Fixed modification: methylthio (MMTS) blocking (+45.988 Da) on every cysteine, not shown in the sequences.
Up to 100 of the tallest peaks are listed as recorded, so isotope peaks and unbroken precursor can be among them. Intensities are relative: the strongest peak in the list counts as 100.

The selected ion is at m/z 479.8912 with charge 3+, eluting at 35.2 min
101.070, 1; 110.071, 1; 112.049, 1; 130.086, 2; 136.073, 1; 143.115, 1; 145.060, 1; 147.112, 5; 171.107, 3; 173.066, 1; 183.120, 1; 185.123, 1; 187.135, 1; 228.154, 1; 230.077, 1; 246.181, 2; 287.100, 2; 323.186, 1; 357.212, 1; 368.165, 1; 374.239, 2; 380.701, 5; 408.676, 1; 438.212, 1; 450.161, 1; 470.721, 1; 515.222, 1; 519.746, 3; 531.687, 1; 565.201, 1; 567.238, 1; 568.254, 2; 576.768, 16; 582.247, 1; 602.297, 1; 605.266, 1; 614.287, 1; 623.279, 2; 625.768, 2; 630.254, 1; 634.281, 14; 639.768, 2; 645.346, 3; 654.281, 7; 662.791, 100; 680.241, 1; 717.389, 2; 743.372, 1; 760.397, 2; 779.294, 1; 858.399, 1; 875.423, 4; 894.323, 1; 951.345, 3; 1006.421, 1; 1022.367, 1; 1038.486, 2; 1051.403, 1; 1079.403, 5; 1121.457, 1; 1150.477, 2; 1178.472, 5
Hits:
- IGDNYDDRDQVK | very strong
Calculated mass: 1436.6532 Da | Matched intensity: 81% | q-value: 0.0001 | Observed mass: 1436.652 Da | Peptide ends: one end was not made by the enzyme | Residues whose order the peaks leave open: R8-D9
Peak assignments: 662.79 [y(11)^2+], 576.77 [y(9)^2+], 634.28 [y(10)^2+], 654.28 [y(11)-17^2+], 147.11 [y(1)], 380.70 [y(6)^2+], 875.42 [y(7)], 519.75 [y(8)^2+], 246.18 [y(2)], 130.09 [y(1)-17], 568.25 [y(9)-17^2+], 287.10 [internal GDN], 625.77 [y(10)-17^2+], 760.40 [y(6)], 1038.49 [y(8)], 374.24 [y(3)], 858.40 [y(7)-17], 357.21 [y(3)-17], 230.08 [internal DN], 438.21 [y(7)^2+], 323.19 [y(5)^2+], 450.16 [internal GDNY], 515.22 [internal DRDQ], 743.37 [y(6)-17], 101.07 [imm(Q)]

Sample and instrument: Protein digestion was performed with trypsin. Which instrument? LTQ Orbitrap Elite.